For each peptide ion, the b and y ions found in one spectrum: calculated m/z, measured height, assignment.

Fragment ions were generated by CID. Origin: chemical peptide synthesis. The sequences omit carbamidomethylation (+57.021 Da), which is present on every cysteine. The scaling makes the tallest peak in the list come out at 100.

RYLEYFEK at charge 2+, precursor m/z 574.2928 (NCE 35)
1001.4727, 100.0 (b7);
872.4301, 79.6 (b6);
562.2984, 66.7 (b4);
725.3617, 53.7 (b5);
586.2871, 38.9 (y4);
276.1554, 35.2 (y2);
423.2238, 18.5 (y3);
501.2400, 14.8 (b7++);
433.2558, 11.1 (b3);
363.1845, 7.4 (b5++);
828.4138, 5.6 (y6);
991.4771, 5.6 (y7);
715.3297, 3.7 (y5);
414.7105, 1.9 (y6++);
436.7187, 1.9 (b6++)

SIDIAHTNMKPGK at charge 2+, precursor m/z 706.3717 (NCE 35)
1111.5564, 100.0 (b10);
983.5091, 75.0 (y9);
301.1870, 61.4 (y3);
912.4720, 56.8 (y8);
548.8002, 40.9 (y10++);
674.3654, 36.4 (y6);
775.4131, 31.8 (y7);
606.3137, 25.0 (y11++);
637.3304, 22.7 (b6);
316.1503, 20.5 (b3);
633.3190, 18.2 (b12++);
429.2820, 15.9 (y4);
456.7396, 13.6 (y8++);
738.3781, 13.6 (b7);
852.4210, 11.4 (b8);
560.3225, 9.1 (y5);
604.8082, 9.1 (b11++);
492.2582, 6.8 (y9++);
500.2715, 6.8 (b5);
662.8557, 6.8 (y12++);
369.6927, 4.5 (b7++);
1096.5931, 4.5 (y10);
1211.6201, 4.5 (y11)

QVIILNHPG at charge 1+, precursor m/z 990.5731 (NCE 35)
818.4883, 100.0 (b7);
681.4294, 12.0 (b6);
763.4461, 8.0 (y7);
915.5411, 8.0 (b8);
537.2780, 7.0 (y5);
650.3621, 7.0 (y6);
454.3024, 6.0 (b4);
424.1939, 5.0 (y4);
341.2183, 3.0 (b3);
567.3865, 3.0 (b5);
310.1510, 2.0 (y3)

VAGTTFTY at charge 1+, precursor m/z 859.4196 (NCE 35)
577.2980, 100.0 (b6);
678.3457, 91.2 (b7);
689.3141, 44.1 (y6);
531.2449, 41.2 (y4);
430.1973, 32.3 (y3);
632.2926, 26.5 (y5);
760.3512, 14.7 (y7);
283.1288, 11.8 (y2);
329.1819, 5.9 (b4)

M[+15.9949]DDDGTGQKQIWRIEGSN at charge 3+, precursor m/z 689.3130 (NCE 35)
895.4124, 100.0 (b15++);
902.4346, 89.0 (y16++);
967.4391, 86.0 (b17++);
861.4213, 81.0 (y7);
787.4077, 78.0 (y14++);
844.9212, 45.0 (y15++);
675.3420, 40.0 (y6);
603.2588, 39.0 (b11++);
830.8911, 38.0 (b14++);
615.8331, 37.0 (y10++);
774.3490, 37.0 (b13++);
651.1926, 36.0 (b6);
959.9481, 35.0 (y17++);
923.9230, 26.0 (b16++);
546.7167, 24.0 (b10++);
708.2141, 24.0 (b7);
836.2727, 24.0 (b8);
493.1235, 19.0 (b4);
974.5054, 19.0 (y8);
758.8970, 15.0 (y13++);
519.2409, 12.0 (y5);
378.0966, 10.0 (b3);
551.7856, 10.0 (y9++);
964.3677, 10.0 (b9);
277.1143, 9.0 (y3);
263.0696, 8.0 (b2);
487.7563, 8.0 (y8++);
406.1569, 6.0 (y4);
696.2985, 6.0 (b12++);
550.1450, 5.0 (b5);
1092.4263, 5.0 (b10);
1102.5640, 5.0 (y9);
431.2143, 4.0 (y7++);
220.0928, 3.0 (y2);
338.1747, 2.0 (y6++);
1205.5103, 2.0 (b11)

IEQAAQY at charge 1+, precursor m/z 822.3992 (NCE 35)
641.3253, 100.0 (b6);
513.2667, 65.0 (b5);
580.2725, 14.0 (y5);
442.2296, 9.0 (b4);
371.1925, 7.0 (b3);
452.2140, 5.0 (y4);
310.1397, 4.0 (y2);
381.1768, 3.0 (y3);
709.3151, 1.0 (y6)

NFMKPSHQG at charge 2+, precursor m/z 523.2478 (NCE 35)
485.7318, 100.0 (b8++);
784.3770, 79.1 (y7);
393.1591, 58.2 (b3);
842.3978, 48.8 (b7);
466.2263, 41.9 (y8++);
262.1186, 39.5 (b2);
653.3365, 37.2 (y6);
204.0979, 14.0 (y2);
341.1568, 14.0 (y3);
428.1888, 7.0 (y4);
421.7025, 4.7 (b7++);
263.1244, 2.3 (y5++);
705.3389, 2.3 (b6)

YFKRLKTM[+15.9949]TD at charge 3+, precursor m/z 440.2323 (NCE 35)
418.7607, 100.0 (b6++);
504.7790, 18.0 (y8++);
578.3132, 17.0 (y9++);
593.3260, 16.0 (b9++);
542.8022, 8.0 (b8++);
235.0925, 2.0 (y2);
311.1390, 2.0 (b2);
362.6809, 2.0 (y6++);
595.3351, 2.0 (b4);
134.0448, 1.0 (y1);
298.1712, 1.0 (b4++)

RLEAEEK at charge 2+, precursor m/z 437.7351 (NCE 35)
599.3148, 100.0 (b5);
359.6845, 39.0 (y6++);
276.1554, 34.0 (y2);
728.3574, 34.0 (b6);
405.1980, 12.0 (y3);
470.2722, 11.0 (b4);
399.2350, 10.0 (b3);
476.2351, 9.0 (y4);
147.1128, 8.0 (y1);
303.1425, 3.0 (y5++);
605.2777, 3.0 (y5);
300.1610, 2.0 (b5++);
364.6823, 2.0 (b6++);
718.3618, 2.0 (y6);
235.6397, 1.0 (b4++);
270.1924, 1.0 (b2)

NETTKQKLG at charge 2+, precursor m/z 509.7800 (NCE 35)
472.2640, 100.0 (b8++);
446.1881, 26.1 (b4);
775.4672, 21.7 (y7);
830.4366, 14.5 (b7);
445.2769, 13.0 (y4);
244.0928, 11.6 (b2);
388.2372, 10.1 (y7++);
452.7585, 10.1 (y8++);
674.4196, 10.1 (y6);
189.1234, 8.7 (y2);
415.7220, 7.2 (b7++);
573.3719, 5.8 (y5);
574.2831, 5.8 (b5);
702.3417, 5.8 (b6);
317.2183, 2.9 (y3);
345.1405, 2.9 (b3);
351.6745, 1.4 (b6++)

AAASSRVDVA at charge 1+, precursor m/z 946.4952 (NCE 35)
758.3792, 100.0 (b8);
857.4476, 20.0 (b9);
875.4581, 12.0 (y9);
544.2838, 7.0 (b6);
643.3522, 3.0 (b7);
733.3839, 2.0 (y7);
804.4210, 2.0 (y8);
646.3519, 1.0 (y6)

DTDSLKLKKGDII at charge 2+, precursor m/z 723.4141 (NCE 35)
657.8668, 100.0 (b12++);
665.9006, 92.0 (y12++);
601.3248, 37.0 (b11++);
557.8633, 35.0 (y10++);
786.5084, 27.0 (y7);
914.6033, 26.0 (y8);
673.4243, 22.0 (y6);
545.3293, 19.0 (y5);
773.4039, 17.0 (b7);
514.3474, 12.0 (y9++);
615.3768, 12.0 (y11++);
901.4989, 10.0 (b8);
1029.5939, 10.0 (b9);
532.2249, 8.0 (b5);
1201.6423, 7.0 (b11);
419.1409, 6.0 (b4);
543.8113, 6.0 (b10++);
515.3006, 5.0 (b9++);
1027.6874, 5.0 (y9);
457.8053, 4.0 (y8++);
660.3199, 4.0 (b6);
1114.7194, 3.0 (y10);
217.0819, 2.0 (b2);
245.1860, 2.0 (y2);
332.1089, 2.0 (b3);
1086.6154, 2.0 (b10);
417.2344, 1.0 (y4);
1229.7463, 1.0 (y11)

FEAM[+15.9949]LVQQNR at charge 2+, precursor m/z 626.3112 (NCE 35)
545.2791, 100.0 (y4);
608.2748, 58.0 (b5);
644.3475, 56.0 (y5);
488.2556, 43.0 (y8++);
707.3433, 43.0 (b6);
757.4315, 37.0 (y6);
975.5040, 34.0 (y8);
417.2205, 33.0 (y3);
904.4669, 19.0 (y7);
277.1183, 18.0 (b2);
835.4019, 16.0 (b7);
495.1908, 14.0 (b4);
289.1619, 12.0 (y2);
348.1554, 11.0 (b3);
963.4604, 10.0 (b8);
1077.5034, 6.0 (b9);
452.7371, 5.0 (y7++);
552.7770, 4.0 (y9++);
1104.5466, 2.0 (y9)